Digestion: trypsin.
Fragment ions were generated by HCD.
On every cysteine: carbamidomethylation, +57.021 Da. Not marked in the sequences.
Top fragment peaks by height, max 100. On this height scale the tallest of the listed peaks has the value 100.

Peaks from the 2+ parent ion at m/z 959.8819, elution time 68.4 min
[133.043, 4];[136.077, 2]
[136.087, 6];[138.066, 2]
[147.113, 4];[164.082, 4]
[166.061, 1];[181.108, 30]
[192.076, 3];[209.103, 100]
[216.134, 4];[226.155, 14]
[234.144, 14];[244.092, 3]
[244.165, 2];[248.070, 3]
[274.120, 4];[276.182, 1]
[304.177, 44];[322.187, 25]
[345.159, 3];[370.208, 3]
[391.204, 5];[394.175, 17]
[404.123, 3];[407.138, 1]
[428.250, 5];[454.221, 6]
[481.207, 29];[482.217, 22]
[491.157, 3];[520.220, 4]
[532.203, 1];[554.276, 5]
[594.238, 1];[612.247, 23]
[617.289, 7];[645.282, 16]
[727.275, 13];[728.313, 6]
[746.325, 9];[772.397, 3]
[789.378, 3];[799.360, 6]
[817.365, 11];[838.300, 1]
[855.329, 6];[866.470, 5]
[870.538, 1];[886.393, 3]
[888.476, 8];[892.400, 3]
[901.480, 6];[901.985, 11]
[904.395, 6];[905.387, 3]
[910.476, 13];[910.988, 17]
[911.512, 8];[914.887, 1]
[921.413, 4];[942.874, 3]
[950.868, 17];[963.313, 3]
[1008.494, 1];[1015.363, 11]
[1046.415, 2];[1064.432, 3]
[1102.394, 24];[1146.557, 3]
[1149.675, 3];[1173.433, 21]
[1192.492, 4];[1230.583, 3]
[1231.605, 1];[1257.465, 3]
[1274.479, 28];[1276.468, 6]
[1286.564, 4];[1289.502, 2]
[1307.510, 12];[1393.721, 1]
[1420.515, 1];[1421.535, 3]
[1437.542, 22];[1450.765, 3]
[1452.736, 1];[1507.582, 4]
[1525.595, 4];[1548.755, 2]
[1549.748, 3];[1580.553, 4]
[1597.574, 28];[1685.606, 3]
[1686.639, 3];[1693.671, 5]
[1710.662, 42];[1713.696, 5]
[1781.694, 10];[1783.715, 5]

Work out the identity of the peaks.
147.113 y1+
234.144 y2+
394.175 y3+
481.207 y4+
612.247 y5+
727.275 y6+
855.329 y7+
1015.363 y8+
1102.394 y9+
1173.433 y10+
1274.479 y11+
1437.542 y12+
1597.574 y13+
1710.662 y14+
1781.694 y15+
209.103 b2+
322.187 b3+
482.217 b4+
645.282 b5+
746.325 b6+
817.365 b7+
904.395 b8+
1064.432 b9+
1192.492 b10+
1307.510 b11+
1525.595 b13+
1685.606 b14+
216.134 y2-H2O+
594.238 y5-H2O+
838.300 y7-NH3+
1420.515 y12-NH3+
1580.553 y13-NH3+
304.177 b3-H2O+
728.313 b6-H2O+
799.360 b7-H2O+
886.393 b8-H2O+
1046.415 b9-H2O+
1289.502 b11-H2O+
1421.535 b12-NH3+
1507.582 b13-H2O+
181.108 a2+
454.221 a4+
617.289 a5+
950.868 precursor-H2O++
244.092 int. QD
248.070 int. SC
274.120 int. LC
345.159 int. ALC
404.123 int. CQD
491.157 int. SCQD
133.043 imm C(cam)
136.077 imm Y

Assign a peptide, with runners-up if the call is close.
- HALCYTASCQDMSCSK (99%)